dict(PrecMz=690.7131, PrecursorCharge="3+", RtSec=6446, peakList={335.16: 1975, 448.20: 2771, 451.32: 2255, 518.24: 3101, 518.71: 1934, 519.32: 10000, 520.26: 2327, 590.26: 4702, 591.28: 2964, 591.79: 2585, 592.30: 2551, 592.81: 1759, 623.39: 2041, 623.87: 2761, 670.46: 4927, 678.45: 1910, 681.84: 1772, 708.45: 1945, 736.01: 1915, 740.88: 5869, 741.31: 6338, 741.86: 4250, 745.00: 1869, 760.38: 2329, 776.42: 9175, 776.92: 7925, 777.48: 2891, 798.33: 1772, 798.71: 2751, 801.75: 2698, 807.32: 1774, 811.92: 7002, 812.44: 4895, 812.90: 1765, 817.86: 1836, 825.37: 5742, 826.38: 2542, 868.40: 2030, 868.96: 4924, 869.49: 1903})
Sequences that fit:
1. [TMTpro]-ASFSQPLFQAVAAIC[Carbamidomethyl]R	0.90
Mods: a TMTpro tag on the N-terminus and carbamidomethylation on C15
Calculated mass: 2069.1053 Da
Error: +5.9 ppm
Matched intensity: 49%
Backbone bonds with an ion: 8 of 15
Neutral mass: 2069.117 Da
Order taken from the database: A1-Q5, P6-L7, A10-V11, C15-R16
Fragment annotation: y4+ 519.32, b12++ 776.42, b13++ 811.92, b11++ 741.31, b5+ 825.37, b14++ 868.96, y5+ 590.26, y9++ 518.24, y3+ 448.20, b8++ 591.79, b5+ isotope 826.38, y7+ 760.38, y4+ isotope 520.26, y11++ 623.39, y2+ 335.16

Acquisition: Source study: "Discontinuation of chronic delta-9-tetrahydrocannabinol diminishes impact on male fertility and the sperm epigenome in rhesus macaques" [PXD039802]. Sample: Macaca mulatta. Digested with trypsin. Recorded on Orbitrap Fusion. Low-resolution MS/MS; allow 0.5 m/z on fragment masses.